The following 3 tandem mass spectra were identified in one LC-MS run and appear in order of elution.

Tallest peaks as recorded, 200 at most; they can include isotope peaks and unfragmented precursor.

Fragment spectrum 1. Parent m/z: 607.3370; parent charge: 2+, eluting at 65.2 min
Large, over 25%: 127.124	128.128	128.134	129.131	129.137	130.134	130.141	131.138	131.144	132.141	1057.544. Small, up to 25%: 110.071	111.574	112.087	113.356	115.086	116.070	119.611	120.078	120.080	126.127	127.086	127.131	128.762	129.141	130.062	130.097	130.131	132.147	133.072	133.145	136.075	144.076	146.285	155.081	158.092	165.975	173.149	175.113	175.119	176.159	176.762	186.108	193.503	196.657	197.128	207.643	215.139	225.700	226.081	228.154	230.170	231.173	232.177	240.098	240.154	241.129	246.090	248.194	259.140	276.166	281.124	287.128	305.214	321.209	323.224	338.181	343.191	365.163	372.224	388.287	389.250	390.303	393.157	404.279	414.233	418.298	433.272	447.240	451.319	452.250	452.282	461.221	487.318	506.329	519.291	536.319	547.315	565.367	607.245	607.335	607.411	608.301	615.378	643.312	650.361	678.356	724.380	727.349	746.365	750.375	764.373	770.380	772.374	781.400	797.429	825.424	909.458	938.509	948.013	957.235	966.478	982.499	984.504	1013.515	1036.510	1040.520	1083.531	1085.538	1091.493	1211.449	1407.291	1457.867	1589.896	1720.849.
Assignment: (tmtpro)-QGGMFLTR (very high, 99%)
Mods: a TMTpro tag on the N-terminus
Molecular formula: C47[13C]7H89N13[15N]2O14S
Calculated mass: 1212.6610 Da
Matched intensity: 67%
Fragment assignments: 112.087 [imm. R-NH3] | 120.080 [imm. F] | 126.127 [reporter] | 127.124 [reporter] | 127.131 [reporter] | 128.128 [reporter] | 128.134 [reporter] | 129.131 [reporter] | 129.137 [reporter] | 129.141 [reporter] | 130.131 [reporter] | 130.134 [reporter] | 130.141 [reporter] | 131.138 [reporter] | 131.144 [reporter] | 132.141 [reporter] | 132.147 [reporter] | 133.145 [reporter] | 158.092 [y1-NH3] | 175.119 [y1] | 246.090 [GGM internal] | 259.140 [y2-NH3] | 276.166 [y2] | 305.214 [tag ion] | 372.224 [y3-NH3] | 389.250 [y3] | 393.157 [GGMF internal] | 433.272 [b1] | 519.291 [y4-NH3] | 536.319 [y4] | 547.315 [b3] | 607.335 [precursor++] | 650.361 [a4] | 678.356 [b4] | 724.380 [y6] | 764.373 [y7-NH3] | 781.400 [y7] | 797.429 [a5] | 825.424 [b5] | 938.509 [b6]

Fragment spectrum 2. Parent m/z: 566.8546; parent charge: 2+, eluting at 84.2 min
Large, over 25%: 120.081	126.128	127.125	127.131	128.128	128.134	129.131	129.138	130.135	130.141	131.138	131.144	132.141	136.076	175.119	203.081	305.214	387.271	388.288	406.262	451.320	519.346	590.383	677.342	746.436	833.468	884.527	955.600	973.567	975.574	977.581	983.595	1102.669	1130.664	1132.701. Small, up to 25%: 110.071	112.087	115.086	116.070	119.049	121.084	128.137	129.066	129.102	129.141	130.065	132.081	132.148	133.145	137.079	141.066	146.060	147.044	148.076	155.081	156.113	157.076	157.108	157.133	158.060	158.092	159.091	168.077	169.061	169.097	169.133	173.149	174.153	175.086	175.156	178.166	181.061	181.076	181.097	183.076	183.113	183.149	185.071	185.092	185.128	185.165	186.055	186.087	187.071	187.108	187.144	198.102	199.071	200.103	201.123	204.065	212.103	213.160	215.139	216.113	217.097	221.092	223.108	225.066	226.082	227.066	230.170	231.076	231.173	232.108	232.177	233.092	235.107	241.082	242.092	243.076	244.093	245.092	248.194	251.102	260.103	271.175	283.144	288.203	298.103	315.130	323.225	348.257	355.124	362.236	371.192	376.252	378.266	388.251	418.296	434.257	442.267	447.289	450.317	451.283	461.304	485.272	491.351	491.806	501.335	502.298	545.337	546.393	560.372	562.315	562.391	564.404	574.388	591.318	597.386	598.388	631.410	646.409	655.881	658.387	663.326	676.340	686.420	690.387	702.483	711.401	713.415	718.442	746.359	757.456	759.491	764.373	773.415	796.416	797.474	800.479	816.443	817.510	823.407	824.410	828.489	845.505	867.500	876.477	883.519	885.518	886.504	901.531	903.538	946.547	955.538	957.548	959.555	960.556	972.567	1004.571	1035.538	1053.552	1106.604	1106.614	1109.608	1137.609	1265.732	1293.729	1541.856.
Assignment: (tmtpro)-AALADVLR (high, 90%)
Mods: a TMTpro tag on the N-terminus
Molecular formula: C44[13C]7H90N12[15N]2O14
Calculated mass: 1131.6936 Da
Matched intensity: 44%
Fragment assignments: 112.087 [imm. R-NH3] | 126.128 [reporter] | 127.125 [reporter] | 127.131 [reporter] | 128.128 [reporter] | 128.134 [reporter] | 128.137 [reporter] | 129.131 [reporter] | 129.138 [reporter] | 129.141 [reporter] | 130.135 [reporter] | 130.141 [reporter] | 131.138 [reporter] | 131.144 [reporter] | 132.141 [reporter] | 132.148 [reporter] | 133.145 [reporter] | 157.108 [y1-H2O] | 158.092 [y1-NH3] | 175.119 [y1] | 271.175 [y2-NH3] | 288.203 [y2] | 305.214 [tag ion] | 348.257 [a1] | 376.252 [b1] | 387.271 [y3] | 447.289 [b2] | 485.272 [y4-NH3] | 502.298 [y4] | 560.372 [b3] | 631.410 [b4] | 686.420 [y6] | 718.442 [a5] | 746.436 [b5] | 757.456 [y7] | 817.510 [a6] | 845.505 [b6] | 1132.701 [precursor]

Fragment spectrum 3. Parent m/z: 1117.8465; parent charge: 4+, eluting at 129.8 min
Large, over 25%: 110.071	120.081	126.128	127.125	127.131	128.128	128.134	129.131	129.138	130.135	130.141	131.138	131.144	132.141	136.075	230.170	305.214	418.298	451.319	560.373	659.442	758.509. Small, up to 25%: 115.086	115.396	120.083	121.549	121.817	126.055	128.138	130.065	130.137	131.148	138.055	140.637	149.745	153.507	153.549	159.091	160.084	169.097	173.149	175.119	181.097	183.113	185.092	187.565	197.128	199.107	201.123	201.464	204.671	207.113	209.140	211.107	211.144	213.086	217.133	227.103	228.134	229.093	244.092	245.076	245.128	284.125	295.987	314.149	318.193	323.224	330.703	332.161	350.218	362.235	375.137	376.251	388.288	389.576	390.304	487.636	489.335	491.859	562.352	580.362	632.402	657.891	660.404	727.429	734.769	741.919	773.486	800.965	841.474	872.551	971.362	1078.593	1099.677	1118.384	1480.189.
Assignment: (tmtpro)-LAAVVNNLNTGQVLHVVQALYPFSSSNDEELNFEK(tmtpro) (high, 90%)
Mods: a TMTpro tag on the N-terminus and a TMTpro tag on K35
Molecular formula: C188[13C]14H317N47[15N]4O62
Calculated mass: 4467.3571 Da
Matched intensity: 79%
Fragment assignments: 110.071 [imm. H] | 120.081 [imm. F] | 126.128 [reporter] | 127.125 [reporter] | 127.131 [reporter] | 128.128 [reporter] | 128.134 [reporter] | 128.138 [reporter] | 129.131 [reporter] | 129.138 [reporter] | 130.135 [reporter] | 130.137 [reporter] | 130.141 [reporter] | 131.138 [reporter] | 131.144 [reporter] | 131.148 [reporter] | 132.141 [reporter] | 136.075 [imm. Y] | 217.133 [PF-CO internal] | 228.134 [NL internal] | 229.093 [NN internal] | 245.076 [DE internal] | 245.128 [PF internal] | 305.214 [tag ion] | 314.149 [PFS-H2O internal] | 332.161 [PFS internal] | 350.218 [VLH internal] | 390.304 [a1] | 418.298 [b1] | 451.319 [y1] | 489.335 [b2] | 560.373 [b3] | 562.352 [y2-H2O] | 580.362 [y2] | 659.442 [b4] | 727.429 [y3] | 758.509 [b5] | 841.474 [y4] | 872.551 [b6] | 1099.677 [b8]

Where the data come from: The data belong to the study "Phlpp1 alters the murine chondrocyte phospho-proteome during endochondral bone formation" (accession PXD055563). The sample comes from Mus musculus. Sample details: material: chondrocytes; extract: total protein (unenriched); fraction: 09. Proteins were cut into peptides with trypsin. Instrument of acquisition: Orbitrap Fusion Lumos.